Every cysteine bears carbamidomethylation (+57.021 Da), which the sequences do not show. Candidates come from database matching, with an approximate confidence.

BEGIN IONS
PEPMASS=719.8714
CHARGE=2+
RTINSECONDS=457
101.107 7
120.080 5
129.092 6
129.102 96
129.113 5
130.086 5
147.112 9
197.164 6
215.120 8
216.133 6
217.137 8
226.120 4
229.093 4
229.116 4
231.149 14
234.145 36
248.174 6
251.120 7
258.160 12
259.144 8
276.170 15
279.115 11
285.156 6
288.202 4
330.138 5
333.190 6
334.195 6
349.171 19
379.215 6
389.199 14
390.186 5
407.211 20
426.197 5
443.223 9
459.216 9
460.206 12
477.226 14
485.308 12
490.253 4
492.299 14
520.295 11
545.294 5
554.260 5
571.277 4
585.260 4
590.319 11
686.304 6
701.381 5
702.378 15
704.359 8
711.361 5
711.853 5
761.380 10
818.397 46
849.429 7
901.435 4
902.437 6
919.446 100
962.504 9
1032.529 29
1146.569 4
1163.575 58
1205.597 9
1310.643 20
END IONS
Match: KFMITGGNLQDSK
How sure: firm, 99%
Competing matches: none
PTMs: none
Mass error: -0.2 ppm
Intensity explained: 81%
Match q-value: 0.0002
Neutral mass: 1437.728 Da
Order taken from the database: none
Labelled peaks: 101.107 [a1]; 120.080 [imm(F)]; 129.102 [y1-H2O]; 130.086 [y1-NH3]; 147.112 [y1]; 216.133 [y2-H2O]; 229.093 [int(GGN)]; 234.145 [y2]; 248.174 [a2]; 251.120 [int(FM-CO)]; 258.160 [b2-H2O]; 259.144 [b2-NH3]; 276.170 [b2]; 279.115 [int(FM)]; 285.156 [int(GNL)]; 330.138 [int(TGGN)]; 349.171 [y3]; 379.215 [a3]; 389.199 [b3-H2O]; 390.186 [b3-NH3]; 407.211 [b3]; 459.216 [y4-H2O]; 460.206 [y4-NH3]; 477.226 [y4]; 492.299 [a4]; 520.295 [b4]; 590.319 [y5]; 704.359 [y6]; 711.361 [parent-NH3^2+]; 761.380 [y7]; 818.397 [y8]; 849.429 [b8]; 901.435 [y9-H2O]; 919.446 [y9]; 962.504 [b9]; 1032.529 [y10]; 1163.575 [y11]; 1205.597 [b11]; 1310.643 [y12]

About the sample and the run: Cell line proteomes, deep-scale with peptide fractionation; LC-MS/MS on an Orbitrap Fusion Lumos; reanalysed with MaxQuant. Protease: trypsin. Acquisition was done on Orbitrap Fusion Lumos.